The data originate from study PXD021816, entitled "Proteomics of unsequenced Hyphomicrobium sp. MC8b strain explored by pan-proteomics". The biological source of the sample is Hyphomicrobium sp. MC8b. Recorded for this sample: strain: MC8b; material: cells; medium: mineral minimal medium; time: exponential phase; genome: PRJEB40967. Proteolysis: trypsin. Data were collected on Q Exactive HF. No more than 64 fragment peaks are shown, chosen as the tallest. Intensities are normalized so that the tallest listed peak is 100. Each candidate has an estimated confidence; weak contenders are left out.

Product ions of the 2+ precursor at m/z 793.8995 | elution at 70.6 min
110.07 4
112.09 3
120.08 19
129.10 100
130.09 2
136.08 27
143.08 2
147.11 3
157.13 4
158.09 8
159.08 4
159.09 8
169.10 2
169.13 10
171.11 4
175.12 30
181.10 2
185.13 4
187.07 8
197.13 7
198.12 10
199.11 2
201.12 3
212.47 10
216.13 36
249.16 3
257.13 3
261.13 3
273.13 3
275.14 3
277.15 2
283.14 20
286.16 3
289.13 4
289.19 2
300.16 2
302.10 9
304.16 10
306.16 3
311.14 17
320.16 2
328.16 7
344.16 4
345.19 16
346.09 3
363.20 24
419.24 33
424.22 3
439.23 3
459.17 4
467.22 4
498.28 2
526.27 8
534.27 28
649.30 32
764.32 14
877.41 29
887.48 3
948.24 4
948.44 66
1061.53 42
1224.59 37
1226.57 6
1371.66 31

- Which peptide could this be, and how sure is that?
  SKFYLALDDDLMR
Estimated probability: 0.99

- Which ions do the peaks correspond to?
  112.09 (imm. R-NH3), 120.08 (imm. F), 136.08 (imm. Y), 157.13 (internal LA-CO), 158.09 (y1-NH3), 175.12 (y1), 185.13 (internal LA), 198.12 (b2-H2O), 199.11 (b2-NH3), 216.13 (b2), 249.16 (internal YL-CO), 277.15 (internal YL), 283.14 (internal FY-CO), 289.13 (y2-NH3), 306.16 (y2), 311.14 (internal FY), 345.19 (b3-H2O), 363.20 (b3), 419.24 (y3), 424.22 (internal FYL), 439.23 (internal KFY), 459.17 (internal LDDD), 526.27 (b4), 534.27 (y4), 649.30 (y5), 764.32 (y6), 877.41 (y7), 948.44 (y8), 1061.53 (y9), 1224.59 (y10), 1371.66 (y11)